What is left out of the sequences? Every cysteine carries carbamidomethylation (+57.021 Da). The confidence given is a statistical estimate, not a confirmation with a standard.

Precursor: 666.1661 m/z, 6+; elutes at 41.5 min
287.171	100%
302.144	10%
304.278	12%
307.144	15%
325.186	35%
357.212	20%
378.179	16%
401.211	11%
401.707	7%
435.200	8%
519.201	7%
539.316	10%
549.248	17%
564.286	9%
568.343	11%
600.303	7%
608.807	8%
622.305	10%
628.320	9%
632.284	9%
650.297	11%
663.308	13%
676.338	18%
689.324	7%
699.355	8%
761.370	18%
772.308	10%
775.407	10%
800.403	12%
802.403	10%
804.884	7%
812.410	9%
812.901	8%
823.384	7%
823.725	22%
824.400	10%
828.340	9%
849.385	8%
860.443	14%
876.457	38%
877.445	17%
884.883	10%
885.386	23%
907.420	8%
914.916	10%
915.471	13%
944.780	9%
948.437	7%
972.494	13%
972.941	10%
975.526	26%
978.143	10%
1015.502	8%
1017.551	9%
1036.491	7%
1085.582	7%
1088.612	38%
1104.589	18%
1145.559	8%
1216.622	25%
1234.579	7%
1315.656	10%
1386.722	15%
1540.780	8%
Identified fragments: {"y2": 307.144, "internal IKN[+0.9840]": 357.212, "y3": 378.179, "b5-H2O": 519.201, "y9^2+": 549.248, "y5": 628.320, "b6-H2O": 632.284, "b6": 650.297, "y11^2+": 663.308, "y6": 699.355, "y13^2+": 761.370, "y7": 800.403, "y14^2+": 804.884, "y22^3+": 823.384, "b23^3+": 824.400, "b8": 849.385, "y16^2+": 914.916, "y25^3+": 944.780, "b9": 948.437, "y27^3+": 1015.502, "y18^2+": 1036.491, "y22^2+": 1234.579}
Peptide: GCATFLAQVIVLNHPGEIKN[+0.9840]GYSPVIDCHTAHIACK [very likely, 85%]
Modifications: deamidation on N20 | Share of listed intensity explained: 26% | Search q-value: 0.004

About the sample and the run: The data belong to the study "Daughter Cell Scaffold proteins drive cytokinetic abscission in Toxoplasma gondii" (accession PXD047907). The sample was sourced from Toxoplasma gondii GT1. Sample details: material: tachyzoites. Protease: trypsin. The measurements were made on Q Exactive.